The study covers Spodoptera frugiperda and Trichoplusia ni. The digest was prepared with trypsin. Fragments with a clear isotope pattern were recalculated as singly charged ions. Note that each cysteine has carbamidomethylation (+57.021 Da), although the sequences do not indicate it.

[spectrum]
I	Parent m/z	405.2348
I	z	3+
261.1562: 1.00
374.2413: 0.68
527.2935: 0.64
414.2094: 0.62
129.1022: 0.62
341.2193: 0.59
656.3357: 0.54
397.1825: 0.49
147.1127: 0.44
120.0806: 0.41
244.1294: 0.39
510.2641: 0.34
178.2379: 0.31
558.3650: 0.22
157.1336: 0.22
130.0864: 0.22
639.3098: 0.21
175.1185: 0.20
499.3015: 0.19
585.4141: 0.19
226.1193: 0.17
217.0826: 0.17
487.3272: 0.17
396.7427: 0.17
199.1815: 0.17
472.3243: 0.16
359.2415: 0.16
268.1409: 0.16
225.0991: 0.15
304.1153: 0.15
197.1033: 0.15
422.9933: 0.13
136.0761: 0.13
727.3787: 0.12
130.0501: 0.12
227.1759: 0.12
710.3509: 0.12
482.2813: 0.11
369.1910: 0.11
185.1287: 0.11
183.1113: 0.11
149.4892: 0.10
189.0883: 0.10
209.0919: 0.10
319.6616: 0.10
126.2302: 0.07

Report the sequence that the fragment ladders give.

At charge 3+, a precursor m/z of 405.2348 gives a neutral mass of 1212.683 Da.

y-ion ladder, read starting at the C-terminus, from H2O plus a proton (19.018):
y1 147.1127: +128.0949 = K
y2 261.1562: +114.0435 = N
y3 374.2413: +113.0851 = L/I
y4 487.3272: +113.0859 = L/I
y5 558.3650: +71.0378 = A
Last y -> MH+ (whole peptide): 655.32 = a stretch of undetermined residues

From the N-terminus, the b series, with one proton (1.007) as its origin:
b 414.2094: +413.2021 = a stretch of undetermined residues
b 527.2935: +113.0841 = L/I
b 656.3357: +129.0422 = E
b 727.3787: +71.0430 = A

These singly charged ions give only part of the sequence: [413.2021]LEALLNK. L = Leu or Ile.

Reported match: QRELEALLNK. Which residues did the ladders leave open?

413.2021 = QRE (calculated 413.202)
Total: 1212.683 Da calculated, 1212.683 Da from the precursor.

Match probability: 0.99
Labelled peaks: 129.1022 = y1-H2O, 130.0864 = y1-NH3, 147.1127 = y1, 157.1336 = int. AL-CO, 185.1287 = int. AL, 199.1815 = int. LL-CO, 227.1759 = int. LL, 244.1294 = y2-NH3, 261.1562 = y2, 268.1409 = b2-NH3, 319.6616 = b5-H2O++, 341.2193 = int. LLN, 374.2413 = y3, 397.1825 = b3-NH3, 414.2094 = b3, 487.3272 = y4, 499.3015 = a4, 510.2641 = b4-NH3, 527.2935 = b4, 558.3650 = y5, 639.3098 = b5-NH3, 656.3357 = b5, 710.3509 = b6-NH3, 727.3787 = b6